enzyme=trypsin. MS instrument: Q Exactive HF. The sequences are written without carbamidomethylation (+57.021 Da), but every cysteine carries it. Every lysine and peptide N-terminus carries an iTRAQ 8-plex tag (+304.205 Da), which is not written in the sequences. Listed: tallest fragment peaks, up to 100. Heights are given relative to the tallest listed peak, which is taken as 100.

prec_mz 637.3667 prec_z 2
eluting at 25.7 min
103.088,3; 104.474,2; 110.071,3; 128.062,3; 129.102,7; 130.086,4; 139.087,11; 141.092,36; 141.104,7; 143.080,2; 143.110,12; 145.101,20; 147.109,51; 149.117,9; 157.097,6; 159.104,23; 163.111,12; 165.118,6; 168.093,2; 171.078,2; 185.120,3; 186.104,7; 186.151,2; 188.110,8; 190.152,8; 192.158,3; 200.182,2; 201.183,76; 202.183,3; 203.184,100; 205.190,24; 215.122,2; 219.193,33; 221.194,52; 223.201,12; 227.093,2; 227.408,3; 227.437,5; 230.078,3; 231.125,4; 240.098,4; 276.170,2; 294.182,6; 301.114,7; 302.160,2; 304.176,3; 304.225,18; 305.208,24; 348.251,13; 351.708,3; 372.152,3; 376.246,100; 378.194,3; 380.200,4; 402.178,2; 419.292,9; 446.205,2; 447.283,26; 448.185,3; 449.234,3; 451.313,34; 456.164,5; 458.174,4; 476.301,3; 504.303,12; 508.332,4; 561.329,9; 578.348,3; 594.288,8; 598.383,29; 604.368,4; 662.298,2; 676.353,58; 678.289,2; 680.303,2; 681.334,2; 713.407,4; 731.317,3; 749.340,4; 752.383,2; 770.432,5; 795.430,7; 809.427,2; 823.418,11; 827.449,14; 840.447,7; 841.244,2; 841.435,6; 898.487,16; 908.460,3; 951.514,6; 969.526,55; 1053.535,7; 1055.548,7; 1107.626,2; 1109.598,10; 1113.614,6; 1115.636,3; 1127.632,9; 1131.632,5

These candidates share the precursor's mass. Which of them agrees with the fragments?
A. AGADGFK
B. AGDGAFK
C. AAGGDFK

C.

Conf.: secure
Peak annotations:
  301.11 internal AGGD
  305.21 whole tag
  348.25 a1
  376.25 b1
  419.29 a2
  447.28 b2
  451.31 y1
  476.30 a3
  504.30 b3
  561.33 b4
  598.38 y2
  676.35 b5
  713.41 y3
  770.43 y4
  809.43 y5-H2O
  823.42 b6
  827.45 y5
  898.49 y6